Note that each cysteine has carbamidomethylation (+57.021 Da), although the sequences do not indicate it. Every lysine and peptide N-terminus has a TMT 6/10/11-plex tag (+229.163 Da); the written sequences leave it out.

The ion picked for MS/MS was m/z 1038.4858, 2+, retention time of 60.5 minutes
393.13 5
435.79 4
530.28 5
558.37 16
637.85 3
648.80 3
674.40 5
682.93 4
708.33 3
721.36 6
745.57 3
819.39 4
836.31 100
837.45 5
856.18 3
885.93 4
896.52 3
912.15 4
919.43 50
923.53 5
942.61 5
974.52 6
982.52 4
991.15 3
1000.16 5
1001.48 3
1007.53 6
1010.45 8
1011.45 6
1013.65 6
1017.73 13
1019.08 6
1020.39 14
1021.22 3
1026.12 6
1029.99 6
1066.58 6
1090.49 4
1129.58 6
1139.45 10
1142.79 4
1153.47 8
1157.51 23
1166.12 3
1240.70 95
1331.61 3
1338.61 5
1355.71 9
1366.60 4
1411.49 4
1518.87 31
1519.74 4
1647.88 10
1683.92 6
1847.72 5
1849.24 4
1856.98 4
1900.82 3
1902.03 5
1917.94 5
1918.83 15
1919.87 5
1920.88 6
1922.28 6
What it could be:
* AQEYDSSFPNWEFAR: confident
Mods: only the fixed ones
Molecular formula: C92[13C]4H131N22[15N]O29
Calculated monoisotopic mass: 2074.9588 Da
Bond coverage: 10 of 14
Stretches of unproven order: A1-Q2, P9-N10, W11-E12, F13-A14
Interpreted peaks:
| m/z | ion |
|---|---|
| 393.13 | y(3) |
| 530.28 | a(3) |
| 558.37 | b(3) |
| 708.33 | y(5) |
| 721.36 | b(4) |
| 819.39 | b(5)-NH3 |
| 836.31 | b(5) |
| 837.45 | b(5)+i |
| 919.43 | y(7) |
| 923.53 | b(6) |
| 982.52 | a(7) |
| 1010.45 | b(7) |
| 1066.58 | y(8) |
| 1129.58 | a(8) |
| 1139.45 | b(8)-H2O |
| 1153.47 | y(9) |
| 1157.51 | b(8) |
| 1240.70 | y(10) |
| 1338.61 | y(11)-NH3 |
| 1355.71 | y(11) |
| 1518.87 | y(12) |
| 1519.74 | y(12)+i |
| 1647.88 | y(13) |
| 1683.92 | b(12) |
| 1902.03 | b(14) |

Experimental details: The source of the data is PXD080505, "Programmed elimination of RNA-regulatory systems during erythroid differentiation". Species in the dataset: Homo sapiens and Mus musculus. Conditions of this sample: material: sorted blood reticulocytes; method: TMT multiplexed, SPS-MS3 with FAIMS; fraction: BPRP fraction 01. Protease: trypsin. Which fragmentation method? CID. Fragments were measured at unit resolution, so match them within 0.5 m/z.